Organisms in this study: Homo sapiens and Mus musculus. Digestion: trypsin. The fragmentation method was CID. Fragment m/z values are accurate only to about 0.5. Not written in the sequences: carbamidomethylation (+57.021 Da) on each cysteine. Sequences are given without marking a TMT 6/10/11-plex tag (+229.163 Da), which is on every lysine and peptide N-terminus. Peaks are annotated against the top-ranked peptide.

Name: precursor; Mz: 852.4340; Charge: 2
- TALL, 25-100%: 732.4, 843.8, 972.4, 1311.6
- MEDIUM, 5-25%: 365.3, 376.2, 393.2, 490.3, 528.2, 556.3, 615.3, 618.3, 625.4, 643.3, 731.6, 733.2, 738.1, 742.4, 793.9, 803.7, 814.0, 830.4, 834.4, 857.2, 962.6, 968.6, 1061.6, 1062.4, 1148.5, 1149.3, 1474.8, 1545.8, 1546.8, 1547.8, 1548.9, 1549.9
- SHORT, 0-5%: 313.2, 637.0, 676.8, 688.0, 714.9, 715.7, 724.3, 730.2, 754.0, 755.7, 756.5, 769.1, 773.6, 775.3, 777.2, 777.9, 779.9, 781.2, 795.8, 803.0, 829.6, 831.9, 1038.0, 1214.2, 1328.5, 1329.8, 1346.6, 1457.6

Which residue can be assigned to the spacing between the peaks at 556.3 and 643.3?
Spacing 87.0 -> serine (S), residue mass 87.0.

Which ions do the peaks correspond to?
732.4 [y4], 972.4 [b6], 1311.6 [y9], 643.3 [b3], 393.2 [b1], 962.6 [y6], 1148.5 [y8], 556.3 [b2], 830.4 [y5-NH3], 742.4 [b4], 376.2 [y1], 365.3 [a1], 618.3 [y3], 528.2 [a2], 490.3 [y2], 1061.6 [y7], 733.2 [y4 iso1], 615.3 [a3], 1062.4 [y7 iso1], 625.4 [b3-H2O], 1328.5 [b9], 724.3 [b4-H2O]

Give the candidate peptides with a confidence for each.
YYSVDDNQNK (99%)